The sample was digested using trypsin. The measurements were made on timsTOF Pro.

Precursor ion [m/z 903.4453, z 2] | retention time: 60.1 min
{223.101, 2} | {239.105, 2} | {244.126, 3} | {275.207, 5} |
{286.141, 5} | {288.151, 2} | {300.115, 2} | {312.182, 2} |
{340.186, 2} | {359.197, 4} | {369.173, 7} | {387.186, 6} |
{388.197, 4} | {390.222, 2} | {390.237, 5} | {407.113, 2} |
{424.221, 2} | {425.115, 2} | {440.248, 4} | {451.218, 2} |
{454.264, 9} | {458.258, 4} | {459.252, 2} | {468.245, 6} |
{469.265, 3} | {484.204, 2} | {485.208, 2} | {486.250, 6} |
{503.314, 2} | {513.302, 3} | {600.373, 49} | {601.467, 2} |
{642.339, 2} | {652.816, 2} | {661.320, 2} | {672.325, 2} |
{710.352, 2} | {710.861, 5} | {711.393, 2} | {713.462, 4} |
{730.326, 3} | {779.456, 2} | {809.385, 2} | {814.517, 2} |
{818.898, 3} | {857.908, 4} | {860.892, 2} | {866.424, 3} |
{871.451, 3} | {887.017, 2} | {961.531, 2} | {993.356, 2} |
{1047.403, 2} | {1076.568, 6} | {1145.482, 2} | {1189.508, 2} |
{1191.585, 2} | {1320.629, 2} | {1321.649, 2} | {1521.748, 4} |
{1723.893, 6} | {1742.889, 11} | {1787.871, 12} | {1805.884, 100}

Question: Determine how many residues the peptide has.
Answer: 16 residues in total.

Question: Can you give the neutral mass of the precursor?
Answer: The value is 1804.876 Da, the product of (m/z − 1.00728) and 2.

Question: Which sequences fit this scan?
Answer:
* GLDTVEDDM[Oxidation]TLPLDKK: almost certain, 99%

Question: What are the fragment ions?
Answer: y2 275.207, b3 286.141, b4-18 369.173, b4 387.186, y3 390.237, internal-PLDK 454.264, a5 458.258, b5-18 468.245, b5 486.250, y4 503.314, y5 600.373, y12(2+) 710.352, y6 713.462, b7 730.326, y14-18(2+) 809.385, y7 814.517, y15-17(2+) 866.424, y8 961.531, y9 1076.568, y10 1191.585, y11 1320.629, precursor 1805.884